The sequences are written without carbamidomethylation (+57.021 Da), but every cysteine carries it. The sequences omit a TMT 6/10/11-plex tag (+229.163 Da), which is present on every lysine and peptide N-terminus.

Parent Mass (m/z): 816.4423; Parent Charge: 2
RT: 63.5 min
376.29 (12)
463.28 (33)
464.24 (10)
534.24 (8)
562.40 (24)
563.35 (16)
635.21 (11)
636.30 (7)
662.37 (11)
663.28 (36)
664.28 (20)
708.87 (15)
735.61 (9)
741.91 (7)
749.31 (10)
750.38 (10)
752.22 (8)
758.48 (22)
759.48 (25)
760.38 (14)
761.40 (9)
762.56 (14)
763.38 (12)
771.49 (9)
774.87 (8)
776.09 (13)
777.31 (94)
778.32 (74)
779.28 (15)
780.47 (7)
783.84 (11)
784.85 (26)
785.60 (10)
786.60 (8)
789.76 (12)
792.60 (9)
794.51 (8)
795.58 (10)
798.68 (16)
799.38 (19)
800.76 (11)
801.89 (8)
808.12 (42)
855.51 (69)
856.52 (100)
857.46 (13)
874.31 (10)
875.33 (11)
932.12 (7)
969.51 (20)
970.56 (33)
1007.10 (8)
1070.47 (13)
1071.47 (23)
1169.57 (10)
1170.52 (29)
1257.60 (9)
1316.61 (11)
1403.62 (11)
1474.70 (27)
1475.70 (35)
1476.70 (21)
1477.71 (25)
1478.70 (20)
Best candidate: SGCENPPVVSK
Est. probability: 99%
Order not shown by the fragments: S1-C3, P7-V8
Fragment ions:
  376.29 y1
  463.28 y2
  562.40 y3
  758.48 y5
  855.51 y6
  969.51 y7
  534.24 b3
  663.28 b4
  777.31 b5
  874.31 b6
  1070.47 b8
  1169.57 b9
  635.21 a4
  749.31 a5
  464.24 y2 M+1
  664.28 b4 M+1

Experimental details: The biological source of the sample is Mus musculus. The study tests whether alternative complement pathway factor B (Cfb) is needed for sub-RPE deposit formation in Efemp1 R345W knock-in mice, a model with features of age-related macular degeneration. Eye proteomes from aged mice of different genotypes were compared by TMT11 multiplexed quantitative proteomics. All runs are fractions of one pooled labelled sample. Protease used: trypsin. Measured on Orbitrap Fusion Lumos (CID). Expect fragment mass errors of up to 0.5 m/z.